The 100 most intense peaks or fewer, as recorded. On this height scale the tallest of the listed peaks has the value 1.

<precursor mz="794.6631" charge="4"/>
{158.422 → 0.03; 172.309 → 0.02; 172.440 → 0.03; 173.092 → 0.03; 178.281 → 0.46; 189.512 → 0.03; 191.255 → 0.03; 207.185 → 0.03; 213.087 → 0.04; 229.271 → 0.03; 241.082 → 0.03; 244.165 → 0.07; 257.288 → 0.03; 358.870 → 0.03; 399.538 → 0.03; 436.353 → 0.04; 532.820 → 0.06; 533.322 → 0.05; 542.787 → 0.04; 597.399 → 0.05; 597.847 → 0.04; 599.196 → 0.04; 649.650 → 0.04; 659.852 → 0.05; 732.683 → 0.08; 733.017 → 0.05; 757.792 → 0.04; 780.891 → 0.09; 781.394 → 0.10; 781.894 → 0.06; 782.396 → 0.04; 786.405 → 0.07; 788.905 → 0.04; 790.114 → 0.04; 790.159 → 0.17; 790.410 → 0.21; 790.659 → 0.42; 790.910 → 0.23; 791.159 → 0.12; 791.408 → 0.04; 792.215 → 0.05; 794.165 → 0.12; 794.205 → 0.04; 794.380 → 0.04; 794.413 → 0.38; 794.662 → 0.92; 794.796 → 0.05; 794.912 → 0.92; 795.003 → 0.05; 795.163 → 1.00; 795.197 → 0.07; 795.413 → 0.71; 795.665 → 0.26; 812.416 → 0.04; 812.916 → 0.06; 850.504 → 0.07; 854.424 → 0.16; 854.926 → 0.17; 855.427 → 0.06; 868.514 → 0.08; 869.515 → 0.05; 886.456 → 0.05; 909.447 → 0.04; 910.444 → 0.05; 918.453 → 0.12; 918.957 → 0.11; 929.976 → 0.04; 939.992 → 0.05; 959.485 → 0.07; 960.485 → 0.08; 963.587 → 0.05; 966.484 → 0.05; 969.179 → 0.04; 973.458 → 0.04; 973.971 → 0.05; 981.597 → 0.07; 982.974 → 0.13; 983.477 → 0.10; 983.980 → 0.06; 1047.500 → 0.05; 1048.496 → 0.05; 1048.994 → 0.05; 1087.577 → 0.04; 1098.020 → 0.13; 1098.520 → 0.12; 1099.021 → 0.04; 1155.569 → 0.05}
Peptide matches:
1. EAALKLELLTEEQFNEMVKPEDM[Oxidation]VKPK	90%
PTMs: oxidation on M23; Monoisotopic mass: 3174.6192 Da; Precursor mass error: +1.3 ppm; Bond coverage: 11 of 26; Neutral mass: 3174.623 Da; Order taken from the database: E1-L8, N15-E16, M17-V18, P20-K25, P26-K27
Annotated peaks: a2 = 173.092, y2 = 244.165, b10-H2O^2 = 532.820, b10-H2O^2 13C = 533.322, y13^2 = 780.891, y13^2 13C = 781.394, y13^2 13C2 = 781.894, y13^2 13C3 = 782.396, prec-H2O^4 = 790.159, prec-NH3^4 = 790.410, prec-NH3^4 13C = 790.659, prec-NH3^4 13C2 = 790.910, prec-NH3^4 13C3 = 791.159, prec^4 = 794.662, prec^4 13C = 794.912, prec^4 13C2 = 795.163, prec^4 13C3 = 795.413, b8-H2O = 850.504, y14^2 = 854.424, y14^2 13C = 854.926, y14^2 13C2 = 855.427, b8 = 868.514, b8 13C = 869.515, y15-CH4SO^2 = 886.456, y15-H2O^2 = 909.447, y15^2 = 918.453, y15^2 13C = 918.957, b16^2 = 929.976, y8 = 959.485, b9-H2O = 963.587, b9 = 981.597, y16^2 = 982.974, y16^2 13C = 983.477, y16^2 13C2 = 983.980, y17^2 = 1047.500, y9 = 1087.577, y18^2 = 1098.020, y18^2 13C = 1098.520, y18^2 13C2 = 1099.021

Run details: The sample comes from Bacillus subtilis subsp. subtilis str. 168. Conditions of this sample: strain: 168; material: cells, soluble proteome; treatment: in-cell crosslinking with DSSO; extract: crosslinked peptides enriched by cation exchange and size exclusion chromatography. Cleavage enzyme: trypsin. The mass spectrometer was Orbitrap Fusion Lumos.